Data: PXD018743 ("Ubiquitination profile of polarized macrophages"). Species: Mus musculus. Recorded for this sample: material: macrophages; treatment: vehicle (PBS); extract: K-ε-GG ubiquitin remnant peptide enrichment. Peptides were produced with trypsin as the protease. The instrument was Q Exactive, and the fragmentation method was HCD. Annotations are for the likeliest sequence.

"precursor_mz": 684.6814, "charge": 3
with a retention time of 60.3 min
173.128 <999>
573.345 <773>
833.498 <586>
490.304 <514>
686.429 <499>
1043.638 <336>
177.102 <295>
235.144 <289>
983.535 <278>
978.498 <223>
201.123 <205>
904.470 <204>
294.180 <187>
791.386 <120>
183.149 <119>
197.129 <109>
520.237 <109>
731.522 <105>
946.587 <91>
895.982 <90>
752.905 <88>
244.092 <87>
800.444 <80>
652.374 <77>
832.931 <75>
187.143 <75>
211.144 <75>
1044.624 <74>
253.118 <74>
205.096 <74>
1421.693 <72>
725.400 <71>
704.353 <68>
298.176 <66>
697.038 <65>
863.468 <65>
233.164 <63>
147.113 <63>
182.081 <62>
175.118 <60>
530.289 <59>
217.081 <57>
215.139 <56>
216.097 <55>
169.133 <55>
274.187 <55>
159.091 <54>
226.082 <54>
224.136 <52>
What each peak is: 147.113 (y1+); 173.128 (a2+); 197.129 (y3++); 201.123 (b2+); 294.180 (y2+); 490.304 (y4+); 530.289 (int(VSTK(gg))); 863.468 (y7+); 978.498 (y8+); 1421.693 (y12+)
Best hit: TVSTK(gg)SEVQDEMLPVFK (99%)
Modified residues: a diglycine remnant of ubiquitin on K5 | Intensity explained: 31% | Cleavages seen: 8 of 16 | Source protein: HEAT repeat-containing protein 1 (Heatr1, G3X9B1) | Species: Mus musculus | Order not shown by the fragments: T1-V2, S3-K5, S6-Q9, E11-L13